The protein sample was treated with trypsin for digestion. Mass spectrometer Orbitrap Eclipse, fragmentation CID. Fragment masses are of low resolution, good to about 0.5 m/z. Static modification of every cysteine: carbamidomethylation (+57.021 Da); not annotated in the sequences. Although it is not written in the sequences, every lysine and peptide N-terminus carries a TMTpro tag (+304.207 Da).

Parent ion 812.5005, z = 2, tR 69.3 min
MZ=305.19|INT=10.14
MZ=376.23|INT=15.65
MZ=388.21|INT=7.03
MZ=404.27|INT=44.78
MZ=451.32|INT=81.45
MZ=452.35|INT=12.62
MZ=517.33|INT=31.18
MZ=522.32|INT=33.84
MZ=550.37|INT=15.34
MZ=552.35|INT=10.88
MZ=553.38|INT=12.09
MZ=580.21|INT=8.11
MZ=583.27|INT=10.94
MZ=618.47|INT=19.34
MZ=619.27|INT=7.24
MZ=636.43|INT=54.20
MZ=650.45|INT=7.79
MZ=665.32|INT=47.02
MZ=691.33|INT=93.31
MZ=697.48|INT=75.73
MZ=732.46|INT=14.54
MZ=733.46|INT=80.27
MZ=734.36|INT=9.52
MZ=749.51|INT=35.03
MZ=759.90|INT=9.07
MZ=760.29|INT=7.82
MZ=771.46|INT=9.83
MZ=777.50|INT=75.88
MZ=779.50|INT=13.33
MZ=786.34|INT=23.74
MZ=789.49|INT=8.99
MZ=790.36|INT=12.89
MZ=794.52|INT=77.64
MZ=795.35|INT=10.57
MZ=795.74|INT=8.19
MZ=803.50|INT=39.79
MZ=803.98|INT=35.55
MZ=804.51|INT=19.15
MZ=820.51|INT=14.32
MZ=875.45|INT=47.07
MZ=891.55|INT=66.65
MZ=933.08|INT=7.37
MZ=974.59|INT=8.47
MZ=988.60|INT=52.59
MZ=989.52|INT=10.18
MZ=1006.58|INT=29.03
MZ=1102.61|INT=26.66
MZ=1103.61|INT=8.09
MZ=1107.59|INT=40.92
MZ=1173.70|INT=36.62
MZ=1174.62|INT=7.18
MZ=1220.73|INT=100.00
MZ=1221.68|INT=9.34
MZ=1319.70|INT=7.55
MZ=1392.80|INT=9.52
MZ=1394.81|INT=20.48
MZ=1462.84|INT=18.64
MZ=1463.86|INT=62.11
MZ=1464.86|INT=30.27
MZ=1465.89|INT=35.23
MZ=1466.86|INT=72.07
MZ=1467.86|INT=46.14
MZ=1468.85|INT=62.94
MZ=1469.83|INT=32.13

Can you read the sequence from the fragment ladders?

Converting the precursor at m/z 812.5005 (2+) to neutral mass gives 1622.986 Da.

y series | from C-terminus | start H2O + H+ (19.018):
y1 451.32: +432.30 = K(+304.21)
y2 522.32: +71.00 = A
y3 636.43: +114.11 = N
y4 749.51: +113.08 = L/I
y5 820.51: +71.00 = A
y6 891.55: +71.04 = A
y7 1006.58: +115.03 = D
y8 1107.59: +101.01 = T
y9 1220.73: +113.14 = L/I
The gap from the last y ion to the whole peptide (MH+) is 403.26, which corresponds to V with the terminal +304.21

In the b series, reading runs from the N-terminus and begins at a proton (1.007):
b1 404.27: +403.26 = V with the terminal +304.21
b2 517.33: +113.06 = L/I
b3 618.47: +101.14 = T
b4 733.46: +114.99 = D
b6 875.45: +141.99 = a mass that would fit A + A
b7 988.60: +113.15 = L/I
b8 1102.61: +114.01 = N
b9 1173.70: +71.09 = A
Final b -> MH+ less water: 432.28 = K(+304.21)

The spectrum is assigned to VLTDAAINAK, calculated mass 1622.985 Da. Telling L from I takes more than these masses.

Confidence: 99%
Peak assignments:
376.23: a1
404.27: b1
451.32: y1
452.35: y1 13C
517.33: b2
522.32: y2
618.47: b3
619.27: b3 13C
636.43: y3
732.46: y4-NH3
733.46: b4
734.36: b4 13C
749.51: y4
803.50: p-H2O^2+
820.51: y5
875.45: b6
891.55: y6
988.60: b7
1006.58: y7
1102.61: b8
1103.61: b8 13C
1107.59: y8
1173.70: b9
1174.62: b9 13C
1220.73: y9
1221.68: y9 13C